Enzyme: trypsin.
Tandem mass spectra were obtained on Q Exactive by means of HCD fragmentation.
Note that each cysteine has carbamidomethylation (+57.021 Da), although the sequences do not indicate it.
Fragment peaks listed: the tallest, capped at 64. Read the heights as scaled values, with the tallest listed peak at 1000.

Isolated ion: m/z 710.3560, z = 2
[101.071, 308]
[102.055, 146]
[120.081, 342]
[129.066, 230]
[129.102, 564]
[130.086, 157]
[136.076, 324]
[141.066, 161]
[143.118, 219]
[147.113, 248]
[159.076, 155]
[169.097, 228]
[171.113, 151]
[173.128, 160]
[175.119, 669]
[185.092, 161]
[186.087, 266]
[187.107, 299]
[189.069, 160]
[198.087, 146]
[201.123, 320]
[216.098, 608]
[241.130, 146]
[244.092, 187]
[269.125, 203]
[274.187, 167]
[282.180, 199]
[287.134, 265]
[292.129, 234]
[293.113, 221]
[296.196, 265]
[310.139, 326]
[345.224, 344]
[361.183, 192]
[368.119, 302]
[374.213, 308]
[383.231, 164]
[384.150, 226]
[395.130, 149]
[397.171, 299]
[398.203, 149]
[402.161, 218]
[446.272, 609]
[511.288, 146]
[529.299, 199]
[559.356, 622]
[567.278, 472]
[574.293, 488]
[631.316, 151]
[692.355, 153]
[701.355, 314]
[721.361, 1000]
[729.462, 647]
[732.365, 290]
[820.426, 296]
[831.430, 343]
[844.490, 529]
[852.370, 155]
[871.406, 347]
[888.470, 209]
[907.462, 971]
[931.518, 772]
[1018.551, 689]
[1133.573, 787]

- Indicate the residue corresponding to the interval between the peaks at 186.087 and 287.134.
  They sit 101.047 apart, and that matches threonine (T) (residue mass 101.048).

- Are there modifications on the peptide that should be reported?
  No reportable modification.

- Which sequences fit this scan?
  AGGTDSSDGLLTAVR
Chance of being right: 0.99
Runners-up: none

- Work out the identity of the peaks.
  101.071 (a2), 129.066 (b2), 175.119 (y1), 186.087 (b3), 198.087 (internal GGT-H2O), 216.098 (internal GGT), 269.125 (b4-H2O), 274.187 (y2), 287.134 (b4), 345.224 (y3), 384.150 (b5-H2O), 402.161 (b5), 446.272 (y4), 559.356 (y5), 701.355 (p-H2O²⁺), 729.462 (y7), 844.490 (y8), 931.518 (y9), 1018.551 (y10), 1133.573 (y11)
Probably mixed in: SVVTTVVTAADAAGR [z=2] - 187.107 (b2), 374.213 (y4), 631.316 (y7), 732.365 (y8), 831.430 (y9)